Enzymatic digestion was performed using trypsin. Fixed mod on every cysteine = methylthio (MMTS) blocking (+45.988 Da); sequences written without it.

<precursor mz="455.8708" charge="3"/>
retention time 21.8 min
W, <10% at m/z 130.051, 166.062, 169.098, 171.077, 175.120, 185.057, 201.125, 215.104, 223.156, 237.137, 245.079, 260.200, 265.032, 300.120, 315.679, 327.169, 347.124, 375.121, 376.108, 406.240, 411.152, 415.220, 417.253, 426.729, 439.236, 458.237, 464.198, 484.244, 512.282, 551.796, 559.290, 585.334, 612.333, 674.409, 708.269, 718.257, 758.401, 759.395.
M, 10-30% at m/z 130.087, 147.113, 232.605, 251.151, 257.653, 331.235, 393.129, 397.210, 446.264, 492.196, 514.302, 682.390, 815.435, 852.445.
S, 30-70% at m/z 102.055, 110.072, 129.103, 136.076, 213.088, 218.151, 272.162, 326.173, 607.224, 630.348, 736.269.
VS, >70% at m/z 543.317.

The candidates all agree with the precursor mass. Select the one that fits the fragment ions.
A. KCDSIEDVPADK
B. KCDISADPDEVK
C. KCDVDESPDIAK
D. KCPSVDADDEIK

Result: C, KCDVDESPDIAK.

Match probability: 0.99
Peak labels:
mz,ion
543.32,y5
607.22,b5
102.06,immonium E
272.16,y5^2
129.10,y1-18
213.09,internal PD
630.35,y6
736.27,b6
326.17,internal PDI
218.15,y2
492.20,b4
446.26,y4
147.11,y1
331.24,y3
397.21,internal PDIA
393.13,b3
130.09,y1-17
718.26,b6-18
300.12,internal SPD
245.08,internal DE
759.40,y7
708.27,a6
201.13,y2-17
215.10,internal DV
315.68,y6^2
612.33,y6-18
375.12,b3-18
265.03,internal CD